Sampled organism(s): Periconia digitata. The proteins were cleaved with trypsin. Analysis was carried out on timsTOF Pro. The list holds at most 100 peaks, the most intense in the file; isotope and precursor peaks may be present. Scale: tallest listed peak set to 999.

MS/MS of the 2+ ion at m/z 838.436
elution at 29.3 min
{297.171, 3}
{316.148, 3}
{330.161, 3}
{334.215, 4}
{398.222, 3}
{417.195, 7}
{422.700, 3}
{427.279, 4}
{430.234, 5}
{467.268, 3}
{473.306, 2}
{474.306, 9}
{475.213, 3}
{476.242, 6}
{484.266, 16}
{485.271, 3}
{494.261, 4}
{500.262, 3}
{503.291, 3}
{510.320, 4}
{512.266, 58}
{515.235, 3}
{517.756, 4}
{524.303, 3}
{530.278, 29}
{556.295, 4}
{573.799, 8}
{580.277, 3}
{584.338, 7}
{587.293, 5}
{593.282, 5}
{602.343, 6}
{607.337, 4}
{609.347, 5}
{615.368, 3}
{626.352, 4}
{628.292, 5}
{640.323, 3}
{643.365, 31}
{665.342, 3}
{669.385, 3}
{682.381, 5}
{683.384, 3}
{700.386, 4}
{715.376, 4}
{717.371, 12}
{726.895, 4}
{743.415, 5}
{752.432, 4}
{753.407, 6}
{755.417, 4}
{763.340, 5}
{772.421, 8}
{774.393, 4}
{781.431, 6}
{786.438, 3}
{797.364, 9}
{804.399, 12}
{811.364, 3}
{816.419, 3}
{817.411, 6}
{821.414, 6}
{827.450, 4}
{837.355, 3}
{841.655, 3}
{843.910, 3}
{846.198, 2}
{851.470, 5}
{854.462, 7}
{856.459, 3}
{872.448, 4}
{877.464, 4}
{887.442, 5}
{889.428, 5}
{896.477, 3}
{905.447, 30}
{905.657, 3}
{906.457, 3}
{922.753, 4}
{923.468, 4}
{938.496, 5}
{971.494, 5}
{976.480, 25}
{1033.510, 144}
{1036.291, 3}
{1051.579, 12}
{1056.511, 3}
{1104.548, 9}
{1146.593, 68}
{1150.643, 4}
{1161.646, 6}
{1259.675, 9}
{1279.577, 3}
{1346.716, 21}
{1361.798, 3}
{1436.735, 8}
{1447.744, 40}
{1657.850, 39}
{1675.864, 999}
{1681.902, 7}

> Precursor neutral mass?
Neutral mass = 2 × (m/z − 1.00728) = 1674.857 Da.

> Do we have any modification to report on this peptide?
The answer is no.

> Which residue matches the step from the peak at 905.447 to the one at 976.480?
Difference 71.033, in line with alanine (A) (residue mass 71.037).

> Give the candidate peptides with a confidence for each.
DLTSLIGATSDEPTKK [very high, 99%]

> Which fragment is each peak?
473.306: y4
602.343: y5
717.371: y6
804.399: y7
905.447: y8
976.480: y9
1033.510: y10
1146.593: y11
573.799: y11²⁺
1259.675: y12
1346.716: y13
1447.744: y14
330.161: b3
417.195: b4
530.278: b5
643.365: b6
700.386: b7
872.448: b9
584.338: y5-H2O
887.442: y8-H2O
665.342: y13-NH3²⁺
715.376: y14-H2O²⁺
772.421: y15-NH3²⁺
512.266: b5-H2O
682.381: b7-H2O
753.407: b8-H2O
854.462: b9-H2O
1056.511: b11-H2O
615.368: a6
1675.864: parent
683.384: b7-H2O M+1
906.457: y8 M+1

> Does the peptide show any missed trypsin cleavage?
1 altogether: after K15.